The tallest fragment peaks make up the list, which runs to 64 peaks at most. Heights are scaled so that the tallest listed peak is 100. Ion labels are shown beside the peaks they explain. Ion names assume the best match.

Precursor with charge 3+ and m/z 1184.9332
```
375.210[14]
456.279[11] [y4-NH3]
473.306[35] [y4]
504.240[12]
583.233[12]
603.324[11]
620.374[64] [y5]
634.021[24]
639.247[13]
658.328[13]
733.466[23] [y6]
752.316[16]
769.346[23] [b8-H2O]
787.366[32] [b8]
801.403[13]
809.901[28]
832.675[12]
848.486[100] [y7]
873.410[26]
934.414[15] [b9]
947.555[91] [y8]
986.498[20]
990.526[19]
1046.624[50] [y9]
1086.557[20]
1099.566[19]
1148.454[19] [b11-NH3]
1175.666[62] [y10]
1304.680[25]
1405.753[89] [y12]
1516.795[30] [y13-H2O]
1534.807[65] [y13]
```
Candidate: DGSQQTGIFC[Carbamidomethyl]ALLNLLESAETEEVVDIFQVVK
Conf.: very likely, 90%
Alternatives: none close
Modifications: carbamidomethylation on C10; Monoisotopic mass: 3551.7705 Da; Precursor mass error: +2.0 ppm; Explained intensity: 70%; Backbone bonds with an ion: 11 of 31; Species: Homo sapiens; Stretches of unproven order: D1-I8, C10-A19, T21-E22, Q29-K32

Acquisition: Source organism: Homo sapiens. The sample: strain: P31/FUJ; material: acute myeloid leukaemia cell line cells; health: acute myeloid leukaemia; extract: phosphopeptide enrichment (TiO2). Peptides were generated by digestion with trypsin. Data acquired on Q Exactive.